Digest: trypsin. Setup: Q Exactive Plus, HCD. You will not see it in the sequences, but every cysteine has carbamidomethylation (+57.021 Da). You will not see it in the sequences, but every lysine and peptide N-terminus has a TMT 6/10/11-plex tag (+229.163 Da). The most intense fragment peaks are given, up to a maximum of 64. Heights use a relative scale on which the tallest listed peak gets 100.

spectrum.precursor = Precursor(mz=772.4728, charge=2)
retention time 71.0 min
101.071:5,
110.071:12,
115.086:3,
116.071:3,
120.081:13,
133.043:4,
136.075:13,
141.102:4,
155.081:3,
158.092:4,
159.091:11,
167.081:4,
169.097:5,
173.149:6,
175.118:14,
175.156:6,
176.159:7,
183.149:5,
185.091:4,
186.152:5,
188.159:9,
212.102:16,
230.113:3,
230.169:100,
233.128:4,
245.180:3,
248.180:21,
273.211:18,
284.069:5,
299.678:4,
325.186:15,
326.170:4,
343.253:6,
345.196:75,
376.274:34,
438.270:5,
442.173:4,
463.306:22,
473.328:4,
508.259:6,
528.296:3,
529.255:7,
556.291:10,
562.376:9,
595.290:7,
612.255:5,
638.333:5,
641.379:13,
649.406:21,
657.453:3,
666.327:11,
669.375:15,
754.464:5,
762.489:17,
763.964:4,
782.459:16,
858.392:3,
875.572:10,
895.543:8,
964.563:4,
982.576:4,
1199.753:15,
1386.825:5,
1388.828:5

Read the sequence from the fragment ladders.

Precursor neutral mass is 1542.931 Da (m/z 772.4728, charge state 2+).

y series from the C-terminal end, starting value H2O + H+ (19.018):
y1 376.274: +357.256 = K(+229.16)
y2 463.306: +87.032 = S
y3 562.376: +99.070 = V
y4 649.406: +87.030 = S
y5 762.489: +113.083 = L/I
y6 875.572: +113.083 = L/I
y? 1199.753: +324.181 = a gap (residues unknown)
MH+ exceeds the last y ion by 344.19, corresponding to D with the terminal +229.16

For the b series, read from the N-terminus and start from a proton (1.007):
b1 345.196: +344.189 = D with the terminal +229.16
b3 556.291: +211.095 = tentatively N + P, order unknown
b4 669.375: +113.084 = L/I
b5 782.459: +113.084 = L/I
b6 895.543: +113.084 = L/I
b7 982.576: +87.033 = S
Taking water and the last b ion from MH+ leaves 543.35 = tentatively K(+229.16) + W, order unknown

These steps get as far as D[gap 211.095]LLLSVSK, leaving the gaps open. Mass does not tell L from I, so L stands for either.

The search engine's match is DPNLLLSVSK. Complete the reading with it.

211.095 = PN (calculated 211.096)
Its calculated mass is 1542.939 Da, and the precursor gives 1542.931.

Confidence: 0.99
Assignments: 376.274 = y1 | 463.306 = y2 | 562.376 = y3 | 649.406 = y4 | 762.489 = y5 | 875.572 = y6 | 1199.753 = y9 | 345.196 = b1 | 556.291 = b3 | 669.375 = b4 | 782.459 = b5 | 895.543 = b6 | 982.576 = b7 | 964.563 = b7-H2O | 528.296 = a3 | 641.379 = a4 | 754.464 = a5 | 763.964 = prec-NH3++ | 325.186 = int(PNL) | 438.270 = int(PNLL) | 230.169 = intact tag